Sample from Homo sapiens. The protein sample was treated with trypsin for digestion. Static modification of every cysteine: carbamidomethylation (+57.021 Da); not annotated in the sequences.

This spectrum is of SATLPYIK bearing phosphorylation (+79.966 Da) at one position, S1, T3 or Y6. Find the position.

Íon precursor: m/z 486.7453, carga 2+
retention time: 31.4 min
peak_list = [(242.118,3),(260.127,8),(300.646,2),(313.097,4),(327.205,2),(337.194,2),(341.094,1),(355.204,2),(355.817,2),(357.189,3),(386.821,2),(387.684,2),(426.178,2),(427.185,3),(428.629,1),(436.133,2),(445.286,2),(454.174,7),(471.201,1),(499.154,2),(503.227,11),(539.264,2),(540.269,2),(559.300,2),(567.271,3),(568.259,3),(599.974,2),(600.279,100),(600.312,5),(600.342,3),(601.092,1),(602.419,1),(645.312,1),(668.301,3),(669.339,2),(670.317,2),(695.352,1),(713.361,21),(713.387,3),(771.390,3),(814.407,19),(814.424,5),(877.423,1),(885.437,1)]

It is Y6, and not T3, that fits y3 at 503.227, y4 at 600.279 and y5 at 713.361. Ion(s) y4 at 600.279, y5 at 713.361 and y6 at 814.407: match for Y6, no match for S1. The modification is located at Y6, i.e. SATLPY[+79.9663]IK.

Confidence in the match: 0.99
Peak labels:
y4: 600.279
y5: 713.361
y6: 814.407
y3: 503.227
b3: 260.127
internal LPY[+79.9663]: 454.174
y5++: 357.189
b3-H2O: 242.118
b4-H2O: 355.204
y4++: 300.646
y7: 885.437